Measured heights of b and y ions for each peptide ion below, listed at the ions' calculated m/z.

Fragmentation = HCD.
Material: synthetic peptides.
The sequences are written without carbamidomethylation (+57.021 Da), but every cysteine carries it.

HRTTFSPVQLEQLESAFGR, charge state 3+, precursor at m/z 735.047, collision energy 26
(175.119, 6) (y1)
(232.140, 16) (y2)
(294.167, 5) (b2)
(365.685, 7) (b6^2+)
(379.209, 18) (y3)
(414.212, 19) (b7^2+)
(450.246, 22) (y4)
(454.235, 6) (y8^2+)
(463.746, 23) (b8^2+)
(496.263, 3) (b4)
(527.775, 100) (b9^2+)
(537.278, 46) (y5)
(575.299, 5) (y10^2+)
(584.317, 48) (b10^2+)
(639.328, 6) (y11^2+)
(643.331, 8) (b5)
(648.838, 52) (b11^2+)
(666.321, 85) (y6)
(712.868, 55) (b12^2+)
(730.363, 34) (b6)
(737.388, 8) (y13^2+)
(769.410, 34) (b13^2+)
(779.405, 62) (y7)
(833.931, 24) (b14^2+)
(877.447, 6) (b15^2+)
(904.963, 11) (y16^2+)
(907.463, 57) (y8)
(912.966, 5) (b16^2+)
(926.484, 44) (b8)
(986.500, 6) (b17^2+)
(1036.506, 52) (y9)
(1054.543, 17) (b9)
(1149.590, 31) (y10)
(1167.627, 8) (b10)
(1277.648, 13) (y11)
(1296.670, 8) (b11)

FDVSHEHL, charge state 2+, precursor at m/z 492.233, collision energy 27
(132.102, 7) (y1)
(263.103, 86) (b2)
(268.135, 5) (y4^2+)
(269.161, 22) (y2)
(311.651, 6) (y5^2+)
(361.185, 63) (y6^2+)
(362.171, 13) (b3)
(398.203, 16) (y3)
(418.698, 43) (y7^2+)
(426.685, 46) (b7^2+)
(449.203, 4) (b4)
(535.262, 28) (y4)
(586.262, 5) (b5)
(622.294, 100) (y5)
(715.305, 9) (b6)
(721.363, 86) (y6)
(836.390, 56) (y7)
(852.363, 14) (b7)

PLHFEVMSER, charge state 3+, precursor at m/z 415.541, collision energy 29
(174.605, 1) (b3^2+)
(175.119, 28) (y1)
(211.144, 4) (b2)
(248.139, 2) (b4^2+)
(261.621, 2) (y4^2+)
(304.162, 9) (y2)
(312.661, 40) (b5^2+)
(348.203, 48) (b3)
(362.195, 5) (b6^2+)
(391.194, 99) (y3)
(495.271, 13) (b4)
(517.740, 6) (y8^2+)
(522.234, 100) (y4)
(574.282, 1) (y9^2+)
(621.302, 40) (y5)
(624.314, 46) (b5)
(723.382, 16) (b6)
(750.345, 11) (y6)
(897.413, 11) (y7)

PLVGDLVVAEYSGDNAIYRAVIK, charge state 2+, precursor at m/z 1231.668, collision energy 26
(211.144, 21) (b2)
(260.197, 14) (y2)
(310.213, 29) (b3)
(430.302, 14) (y4)
(482.261, 60) (b5)
(595.345, 66) (b6)
(694.413, 93) (b7)
(749.467, 15) (y6)
(793.482, 100) (b8)
(864.519, 43) (b9)
(933.588, 15) (y8)
(991.041, 44) (y18^2+)
(993.562, 53) (b10)
(1047.631, 85) (y9)
(1052.539, 30) (b20^2+)
(1077.066, 31) (y20^2+)
(1102.073, 90) (b21^2+)
(1126.600, 22) (y21^2+)
(1156.625, 15) (b11)
(1158.615, 71) (b22^2+)
(1162.658, 18) (y10)
(1183.142, 20) (y22^2+)
(1219.679, 30) (y11)
(1306.711, 50) (y12)
(1415.705, 51) (b14)
(1469.775, 63) (y13)
(1598.817, 41) (y14)
(1669.854, 83) (y15)
(1768.923, 71) (y16)
(1867.991, 31) (y17)

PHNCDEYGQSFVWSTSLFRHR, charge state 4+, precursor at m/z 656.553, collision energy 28
(175.119, 19) (y1)
(306.175, 5) (y7^3+)
(312.613, 7) (b5^2+)
(377.135, 15) (b6^2+)
(458.666, 8) (b7^2+)
(458.759, 10) (y7^2+)
(502.275, 26) (y8^2+)
(551.206, 13) (b9^2+)
(594.722, 12) (b10^2+)
(595.315, 95) (y9^2+)
(624.219, 11) (b5)
(624.316, 8) (y15^3+)
(644.849, 74) (y10^2+)
(718.383, 64) (y11^2+)
(753.262, 42) (b6)
(761.899, 100) (y12^2+)
(825.929, 26) (y13^2+)
(854.439, 52) (y14^2+)
(916.325, 15) (b7)
(935.971, 14) (y15^2+)
(973.347, 9) (b8)

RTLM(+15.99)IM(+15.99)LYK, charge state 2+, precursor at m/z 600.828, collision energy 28
(147.113, 85) (y1)
(259.641, 5) (b4^2+)
(310.176, 92) (y2)
(316.183, 12) (b5^2+)
(389.701, 99) (b6^2+)
(423.260, 26) (y3)
(446.243, 19) (b7^2+)
(518.276, 20) (b4)
(527.775, 10) (b8^2+)
(570.296, 14) (y4)
(631.360, 41) (b5)
(683.380, 4) (y5)
(778.395, 68) (b6)
(830.415, 3) (y6)
(891.479, 100) (b7)
(1044.547, 3) (y8)
(1054.542, 69) (b8)

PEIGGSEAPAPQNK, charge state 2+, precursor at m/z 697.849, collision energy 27
(147.113, 18) (y1)
(227.103, 100) (b2)
(261.156, 13) (y2)
(340.187, 43) (b3)
(397.208, 13) (b4)
(486.267, 83) (y4)
(584.801, 14) (y12^2+)
(654.357, 58) (y6)
(725.394, 28) (y7)
(741.341, 28) (b8)
(838.394, 13) (b9)
(854.437, 18) (y8)
(909.431, 42) (b10)
(998.490, 15) (y10)
(1055.512, 60) (y11)
(1168.596, 49) (y12)

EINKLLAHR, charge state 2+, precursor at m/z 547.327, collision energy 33
(175.119, 100) (y1)
(383.215, 32) (y3)
(426.264, 30) (y7^2+)
(496.299, 59) (y4)
(609.383, 47) (y5)
(851.521, 41) (y7)

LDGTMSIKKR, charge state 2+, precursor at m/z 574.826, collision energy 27
(175.119, 20) (y1)
(229.118, 10) (b2)
(286.140, 3) (b3)
(303.214, 6) (y2)
(381.736, 4) (y6^2+)
(387.187, 5) (b4)
(431.309, 8) (y3)
(432.260, 5) (y7^2+)
(460.771, 100) (y8^2+)
(518.284, 34) (y9^2+)
(544.393, 4) (y4)
(605.260, 2) (b6)
(631.425, 23) (y5)
(762.465, 20) (y6)
(846.439, 2) (b8)
(863.513, 4) (y7)
(920.535, 17) (y8)
(974.534, 7) (b9)

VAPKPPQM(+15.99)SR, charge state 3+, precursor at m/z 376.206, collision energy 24
(171.113, 26) (b2)
(262.151, 1) (y2)
(317.652, 3) (y5^2+)
(366.179, 100) (y6^2+)
(409.186, 2) (y3)
(430.226, 10) (y7^2+)
(478.753, 37) (y8^2+)
(514.271, 14) (y9^2+)
(537.245, 1) (y4)
(634.298, 8) (y5)
(731.350, 68) (y6)
(859.445, 1) (y7)

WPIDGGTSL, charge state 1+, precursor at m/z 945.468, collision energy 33
(219.134, 25) (y2)
(284.139, 72) (b2)
(397.223, 100) (b3)
(434.225, 15) (y5)
(512.250, 52) (b4)
(569.272, 26) (b5)
(626.293, 20) (b6)
(727.341, 13) (b7)
(759.388, 95) (y8)

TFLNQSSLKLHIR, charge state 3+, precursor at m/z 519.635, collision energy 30
(175.119, 8) (y1)
(249.123, 25) (b2)
(288.203, 3) (y2)
(333.724, 1) (y5^2+)
(362.207, 1) (b3)
(390.266, 1) (y6^2+)
(425.262, 7) (y3)
(433.782, 1) (y7^2+)
(476.250, 1) (b4)
(477.298, 5) (y8^2+)
(510.280, 1) (b9^2+)
(538.346, 10) (y4)
(541.327, 9) (y9^2+)
(598.349, 44) (y10^2+)
(654.891, 100) (y11^2+)
(666.441, 6) (y5)
(728.425, 11) (y12^2+)
(779.525, 3) (y6)
(866.557, 6) (y7)
(953.589, 9) (y8)
(1081.648, 3) (y9)

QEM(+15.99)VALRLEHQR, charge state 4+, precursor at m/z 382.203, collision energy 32
(175.119, 19) (y1)
(220.622, 9) (y3^2+)
(258.108, 1) (b2)
(303.178, 30) (y2)
(317.854, 7) (y7^3+)
(341.533, 27) (y8^3+)
(341.685, 2) (y5^2+)
(374.556, 4) (y9^3+)
(405.144, 1) (b3)
(419.736, 10) (y6^2+)
(440.236, 16) (y3)
(476.278, 52) (y7^2+)
(511.796, 100) (y8^2+)
(561.331, 32) (y9^2+)
(569.279, 6) (y4)
(634.848, 1) (y10^2+)
(682.363, 6) (y5)

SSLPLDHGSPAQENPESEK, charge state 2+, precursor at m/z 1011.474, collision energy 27
(147.113, 4) (y1)
(276.155, 5) (y2)
(363.187, 21) (y3)
(385.208, 4) (b4)
(492.230, 2) (y4)
(498.292, 1) (b5)
(589.283, 35) (y5)
(608.278, 1) (y11^2+)
(613.319, 6) (b6)
(703.326, 15) (y6)
(705.318, 16) (y13^2+)
(717.336, 2) (b14^2+)
(750.378, 15) (b7)
(762.832, 6) (y14^2+)
(807.400, 8) (b8)
(830.384, 2) (b16^2+)
(832.368, 7) (y7)
(867.900, 100) (y16^2+)
(894.432, 25) (b9)
(924.442, 13) (y17^2+)
(938.421, 2) (b18^2+)
(960.427, 5) (y8)
(1062.521, 6) (b11)
(1128.517, 27) (y10)
(1190.580, 5) (b12)
(1215.549, 7) (y11)
(1272.570, 22) (y12)
(1319.623, 10) (b13)
(1409.629, 12) (y13)
(1433.666, 18) (b14)
(1524.656, 5) (y14)
(1637.740, 1) (y15)
(1659.761, 6) (b16)
(1734.793, 4) (y16)
(1746.793, 1) (b17)
(1875.836, 1) (b18)